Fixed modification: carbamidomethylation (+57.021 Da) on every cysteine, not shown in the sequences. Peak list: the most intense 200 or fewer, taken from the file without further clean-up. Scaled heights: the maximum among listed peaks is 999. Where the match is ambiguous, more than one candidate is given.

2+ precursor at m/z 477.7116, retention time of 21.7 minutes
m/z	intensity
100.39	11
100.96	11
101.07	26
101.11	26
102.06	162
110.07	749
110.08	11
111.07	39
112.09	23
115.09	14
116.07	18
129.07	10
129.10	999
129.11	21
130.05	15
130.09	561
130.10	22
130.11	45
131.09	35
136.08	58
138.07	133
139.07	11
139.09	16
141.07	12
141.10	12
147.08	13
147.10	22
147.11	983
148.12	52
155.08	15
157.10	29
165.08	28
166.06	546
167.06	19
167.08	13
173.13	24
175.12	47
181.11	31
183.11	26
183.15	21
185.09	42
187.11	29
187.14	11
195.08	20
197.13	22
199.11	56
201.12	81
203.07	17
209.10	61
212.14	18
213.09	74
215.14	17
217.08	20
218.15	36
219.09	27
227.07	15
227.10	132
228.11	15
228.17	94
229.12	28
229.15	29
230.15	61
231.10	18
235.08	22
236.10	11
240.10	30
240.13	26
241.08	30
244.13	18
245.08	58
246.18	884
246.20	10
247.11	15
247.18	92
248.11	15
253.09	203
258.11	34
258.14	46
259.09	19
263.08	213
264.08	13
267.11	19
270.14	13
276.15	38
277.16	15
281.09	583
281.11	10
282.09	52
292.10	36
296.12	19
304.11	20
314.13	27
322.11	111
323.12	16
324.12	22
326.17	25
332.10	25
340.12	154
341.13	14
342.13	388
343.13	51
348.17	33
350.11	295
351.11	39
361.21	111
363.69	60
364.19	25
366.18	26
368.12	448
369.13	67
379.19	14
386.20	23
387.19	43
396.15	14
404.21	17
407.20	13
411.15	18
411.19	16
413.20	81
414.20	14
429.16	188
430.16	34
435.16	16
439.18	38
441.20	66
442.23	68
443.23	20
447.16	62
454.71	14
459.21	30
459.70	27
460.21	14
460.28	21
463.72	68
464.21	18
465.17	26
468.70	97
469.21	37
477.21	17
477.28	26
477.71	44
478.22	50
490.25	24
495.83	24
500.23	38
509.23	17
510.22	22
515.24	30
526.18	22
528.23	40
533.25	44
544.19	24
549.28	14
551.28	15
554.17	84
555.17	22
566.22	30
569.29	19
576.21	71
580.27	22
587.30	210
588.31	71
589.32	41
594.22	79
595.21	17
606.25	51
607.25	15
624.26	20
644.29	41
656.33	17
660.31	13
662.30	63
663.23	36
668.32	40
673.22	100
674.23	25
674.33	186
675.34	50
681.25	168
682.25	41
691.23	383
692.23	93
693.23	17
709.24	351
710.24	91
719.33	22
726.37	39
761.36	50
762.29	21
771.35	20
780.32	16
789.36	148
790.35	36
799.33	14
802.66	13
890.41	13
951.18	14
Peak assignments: 129.10 -> y1-H2O | 147.11 -> y1 | 246.18 -> y2 | 110.07 -> immonium H | 281.09 -> b2 | 130.09 -> y1-NH3 | 166.06 -> b1 | 368.12 -> b3 | 342.13 -> int. PED | 691.23 -> b6-H2O | 709.24 -> b6 | 350.11 -> b3-H2O | 263.08 -> b2-H2O | 587.30 -> y5 | 253.09 -> a2 | 429.16 -> int. DSPE | 674.33 -> y6 | 681.25 -> a6 | 102.06 -> immonium E | 340.12 -> a3 | 789.36 -> y7 | 138.07 -> a1 | 227.10 -> int. PE | 361.21 -> y3 | 228.17 -> y2-H2O | 692.23 -> b6-H2O 13C | 247.18 -> y2 13C | 710.24 -> b6 13C | 594.22 -> b5 | 576.21 -> b5-H2O | 588.31 -> y5 13C | 369.13 -> b3 13C | 441.20 -> int. PEDV | 447.16 -> b4-H2O | 245.08 -> int. ED | 199.11 -> int. PE-CO | 148.12 -> y1 13C | 282.09 -> b2 13C | 343.13 -> int. PED 13C | 675.34 -> y6 13C | 477.71 -> parent 2+ | 185.09 -> int. SP | 682.25 -> a6 13C | 351.11 -> b3-H2O 13C | 111.07 -> immonium H 13C | 131.09 -> y1-NH3 13C | 430.16 -> int. DSPE 13C | 566.22 -> a5 | 157.10 -> int. SP-CO | 229.15 -> y2-NH3 | 314.13 -> int. SPE | 465.17 -> b4 | 101.11 -> immonium K | 490.25 -> y4 | 324.12 -> int. PED-H2O | 771.35 -> y7-H2O | 217.08 -> int. ED-CO | 569.29 -> y5-H2O | 167.06 -> b1 13C | 296.12 -> int. SPE-H2O | 203.07 -> int. DS | 693.23 -> b6-H2O 13C2 | 656.33 -> y6-H2O | 227.07 -> int. ED-H2O | 228.11 -> int. PE 13C | 341.13 -> a3 13C | 167.08 -> int. SP-H2O | 264.08 -> b2-H2O 13C | 139.07 -> a1 13C
Best hit: [Formyl]-HDSPEDVK (good)
Modifications: formylation on the N-terminus | Formula: C39H59N11O17 | Error: -0.4 ppm | Backbone bonds with an ion: 7 of 7 | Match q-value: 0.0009 | Source protein: Stress-induced-phosphoprotein 1 (STIP1, P31948) | Position in protein: 479-486

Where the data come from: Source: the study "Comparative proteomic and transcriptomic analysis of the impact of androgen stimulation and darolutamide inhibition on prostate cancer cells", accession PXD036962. Sample from Homo sapiens. Sample conditions: strain: VCaP; material: prostate cancer cell line. Enzymatic digestion was performed using trypsin. The instrument in this experiment was Q Exactive Plus; ions were fragmented by HCD.